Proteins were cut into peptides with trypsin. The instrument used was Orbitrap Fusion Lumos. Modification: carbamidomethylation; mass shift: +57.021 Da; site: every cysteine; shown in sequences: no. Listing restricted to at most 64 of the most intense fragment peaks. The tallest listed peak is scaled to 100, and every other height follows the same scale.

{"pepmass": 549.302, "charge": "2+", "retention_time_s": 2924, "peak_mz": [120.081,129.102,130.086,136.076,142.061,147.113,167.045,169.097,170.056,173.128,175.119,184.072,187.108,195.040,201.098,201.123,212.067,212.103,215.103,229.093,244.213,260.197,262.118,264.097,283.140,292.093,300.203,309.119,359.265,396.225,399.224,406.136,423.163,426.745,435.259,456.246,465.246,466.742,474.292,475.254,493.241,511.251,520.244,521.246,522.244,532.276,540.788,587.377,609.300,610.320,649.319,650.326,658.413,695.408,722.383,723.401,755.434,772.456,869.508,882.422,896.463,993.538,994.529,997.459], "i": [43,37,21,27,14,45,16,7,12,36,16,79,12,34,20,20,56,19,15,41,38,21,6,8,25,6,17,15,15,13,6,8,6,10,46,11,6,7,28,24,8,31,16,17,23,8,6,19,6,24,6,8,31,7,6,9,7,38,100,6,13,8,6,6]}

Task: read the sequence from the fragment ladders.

The precursor, m/z 549.302 with charge state 2+, has neutral mass 1096.589 Da.

y series | from C-terminus | start H2O + H+ (19.018):
y1 147.113: +128.095 = K
y2 260.197: +113.084 = L/I
y3 359.265: +99.068 = V
y4 474.292: +115.027 = D
y5 587.377: +113.085 = L/I
y6 658.413: +71.036 = A
y7 772.456: +114.043 = N
y8 869.508: +97.052 = P
The gap from the last y ion to the whole peptide (MH+) is 228.09, which corresponds to a gap that could be M + P, or N + N

Result: {228.09}PNALDVLK, incomplete where a mass is shown. L is written for L/I.

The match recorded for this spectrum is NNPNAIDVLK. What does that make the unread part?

Gap 228.09 -> NN (228.086)
The whole peptide comes to 1096.588 Da, against 1096.589 measured.

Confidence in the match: high
Marked peaks: 129.10 y1-H2O, 130.09 y1-NH3, 147.11 y1, 187.11 int(DV-CO), 201.10 a2, 212.07 b2-NH3, 212.10 int(NP), 215.10 int(DV), 229.09 b2, 260.20 y2, 283.14 int(PNA), 309.12 b3-NH3, 359.27 y3, 396.23 int(PNAI), 399.22 int(AIDV), 423.16 b4-NH3, 426.75 y8-NH3²⁺, 435.26 y8²⁺, 474.29 y4, 511.25 int(PNAID), 540.79 precursor-NH3²⁺, 587.38 y5, 610.32 int(PNAIDV), 658.41 y6, 755.43 y7-NH3, 772.46 y7, 869.51 y8